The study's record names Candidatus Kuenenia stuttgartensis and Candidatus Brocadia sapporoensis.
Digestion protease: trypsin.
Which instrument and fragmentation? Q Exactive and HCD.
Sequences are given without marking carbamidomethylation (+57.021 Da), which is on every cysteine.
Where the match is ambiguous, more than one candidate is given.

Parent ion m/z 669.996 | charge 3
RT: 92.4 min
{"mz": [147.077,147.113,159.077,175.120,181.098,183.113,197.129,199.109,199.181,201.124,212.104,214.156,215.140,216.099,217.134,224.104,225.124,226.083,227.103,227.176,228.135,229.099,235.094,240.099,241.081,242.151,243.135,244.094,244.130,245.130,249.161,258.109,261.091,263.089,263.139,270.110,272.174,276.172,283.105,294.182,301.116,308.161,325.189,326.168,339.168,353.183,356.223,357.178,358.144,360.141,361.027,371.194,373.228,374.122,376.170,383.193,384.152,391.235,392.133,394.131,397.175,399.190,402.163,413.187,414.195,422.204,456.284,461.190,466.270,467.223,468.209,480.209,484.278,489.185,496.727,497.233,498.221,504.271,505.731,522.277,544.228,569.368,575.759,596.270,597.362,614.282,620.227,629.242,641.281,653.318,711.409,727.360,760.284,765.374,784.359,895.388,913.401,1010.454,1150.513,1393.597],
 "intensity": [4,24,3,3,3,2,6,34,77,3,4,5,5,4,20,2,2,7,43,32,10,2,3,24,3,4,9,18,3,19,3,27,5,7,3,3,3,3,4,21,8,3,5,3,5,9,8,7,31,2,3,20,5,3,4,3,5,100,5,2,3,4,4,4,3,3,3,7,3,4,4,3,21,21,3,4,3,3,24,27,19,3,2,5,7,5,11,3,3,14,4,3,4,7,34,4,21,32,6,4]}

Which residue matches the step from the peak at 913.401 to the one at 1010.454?
The distance between the peaks is 97.053, which fits the residue mass of proline (P), 97.053.

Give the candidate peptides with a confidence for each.
IIEQINEGTPEMMMPFK
ID confidence: 0.99

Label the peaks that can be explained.
147.11 (y(1) +K), 294.18 (y(2) +F), 391.24 (y(3) +P), 522.28 (y(4) +M), 653.32 (y(5) +M), 784.36 (y(6) +M), 913.40 (y(7) +E), 1010.45 (y(8) +P), 505.73 (y(8)++), 227.18 (b(2) +II), 356.22 (b(3) +E), 484.28 (b(4) +Q), 597.36 (b(5) +I), 711.41 (b(6) +N), 276.17 (y(2)-H2O), 895.39 (y(7)-H2O), 496.73 (y(8)-H2O++), 1150.51 (y(10)-H2O), 575.76 (y(10)-H2O++), 1393.60 (y(12)-H2O), 466.27 (b(4)-H2O), 199.18 (a(2)), 456.28 (a(4)), 569.37 (a(5)), 159.08 (int GT), 181.10 (int TP-H2O), 199.11 (int TP), 214.16 (int QI-CO), 215.14 (int IE-CO), 216.10 (int NE-CO), 217.13 (int PF-CO), 225.12 (int IE-H2O), 226.08 (int NE-H2O), 227.10 (int PE), 228.14 (int IN), 229.10 (int MP), 235.09 (int MM-CO), 240.10 (int EQ-H2O), 242.15 (int QI), 243.14 (int IE), 244.09 (int NE), 245.13 (int PF), 258.11 (int EQ), 261.09 (int EM), 263.09 (int MM), 283.11 (int NEG-H2O), 301.12 (int NEG), 339.17 (int INE-H2O), 353.18 (int IEQ-H2O), 357.18 (int INE), 358.14 (int PEM), 360.14 (int MMP), 371.19 (int IEQ), 374.12 (int EMM-H2O), 376.17 (int MPF), 392.13 (int EMM), 394.13 (int MMM), 402.16 (int NEGT), 489.19 (int PEMM), 620.23 (int PEMMM)

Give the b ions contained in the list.
b2, b3, b4, b5 and b6.